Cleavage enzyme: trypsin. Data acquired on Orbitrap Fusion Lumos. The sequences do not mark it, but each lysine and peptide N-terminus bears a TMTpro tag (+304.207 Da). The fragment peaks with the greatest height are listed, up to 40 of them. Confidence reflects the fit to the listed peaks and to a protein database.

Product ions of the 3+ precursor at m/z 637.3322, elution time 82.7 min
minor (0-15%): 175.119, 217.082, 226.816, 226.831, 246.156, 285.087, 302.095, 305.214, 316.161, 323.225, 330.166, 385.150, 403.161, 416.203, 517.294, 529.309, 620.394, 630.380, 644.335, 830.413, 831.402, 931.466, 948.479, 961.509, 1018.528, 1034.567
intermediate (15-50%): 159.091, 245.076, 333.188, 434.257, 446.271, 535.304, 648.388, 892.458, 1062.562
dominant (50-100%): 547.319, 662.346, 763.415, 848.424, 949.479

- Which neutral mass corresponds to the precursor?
  1908.975 Da, i.e. (m/z − 1.00728) × 3.

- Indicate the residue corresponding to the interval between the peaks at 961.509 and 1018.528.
  Gap 57.019: glycine (G), residue mass 57.021.

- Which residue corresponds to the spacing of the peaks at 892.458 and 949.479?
  The spacing of 57.021 matches glycine (G), whose residue mass is 57.021.

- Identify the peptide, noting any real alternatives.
  ETIDEGLWDTLSAR
Match probability: 0.99
Other candidates: -

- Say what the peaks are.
  y7 848.424
y6 662.346
b6 949.479
y5 547.319
b4 763.415
Imm-W 159.091
b2 535.304
b3 648.388
b7 1062.562
b1 434.257
y3 333.188
b5 892.458
DE internal 245.076
y4 446.271
y9 1018.528
y7-NH3²⁺ 416.203
y1 175.119
a7 1034.567
y3-NH3 316.161
y7-H2O 830.413
b2-H2O 517.294
y8 961.509
b3-H2O 630.380
y6-H2O 644.335
a3 620.394
b6-H2O 931.466
DT internal 217.082
WDT internal 403.161
y7-NH3 831.402
y2 246.156
TID internal 330.166
whole tag 305.214
y5-H2O 529.309
WDT-H2O internal 385.150

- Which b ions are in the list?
  b1, b2, b3, b4, b5, b6 and b7.